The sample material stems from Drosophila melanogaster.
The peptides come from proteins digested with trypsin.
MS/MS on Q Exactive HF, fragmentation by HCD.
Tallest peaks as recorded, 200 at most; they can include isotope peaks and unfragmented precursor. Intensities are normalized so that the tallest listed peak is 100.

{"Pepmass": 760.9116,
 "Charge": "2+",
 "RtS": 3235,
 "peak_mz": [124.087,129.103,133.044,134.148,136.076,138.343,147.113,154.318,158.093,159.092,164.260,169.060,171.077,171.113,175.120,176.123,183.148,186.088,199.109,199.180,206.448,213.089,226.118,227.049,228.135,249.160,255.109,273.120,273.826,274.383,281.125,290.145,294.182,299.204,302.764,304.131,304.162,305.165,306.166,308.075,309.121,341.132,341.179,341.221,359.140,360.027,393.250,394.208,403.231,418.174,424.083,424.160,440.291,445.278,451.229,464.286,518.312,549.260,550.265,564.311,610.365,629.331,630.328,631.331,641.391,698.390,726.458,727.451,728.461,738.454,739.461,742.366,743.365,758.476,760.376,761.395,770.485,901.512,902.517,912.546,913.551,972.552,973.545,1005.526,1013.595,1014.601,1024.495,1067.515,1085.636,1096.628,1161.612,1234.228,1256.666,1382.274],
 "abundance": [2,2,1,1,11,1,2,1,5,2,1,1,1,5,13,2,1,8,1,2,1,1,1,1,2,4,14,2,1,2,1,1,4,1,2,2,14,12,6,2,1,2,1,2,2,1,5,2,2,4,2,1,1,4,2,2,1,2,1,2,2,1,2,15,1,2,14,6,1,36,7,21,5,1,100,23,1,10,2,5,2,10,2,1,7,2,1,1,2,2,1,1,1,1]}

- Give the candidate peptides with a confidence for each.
  NASYLAYPPVVAAGK (very strong, 99%)

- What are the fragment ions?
  y1-H2O (129.10), immonium Y (136.08), y1 (147.11), a2 (158.09), b2-NH3 (169.06), b2 (186.09), b3-H2O (255.11), b3 (273.12), int PPV (294.18), int VVAA (341.22), int PPVV (393.25), b4-H2O (418.17), y5 (445.28), int PPVVA (464.29), b5 (549.26), b5 M+1 (550.27), y7 (641.39), y8 (738.45), y8 M+1 (739.46), y9 (901.51), y9 M+1 (902.52), y10 (972.55), y11 (1085.64)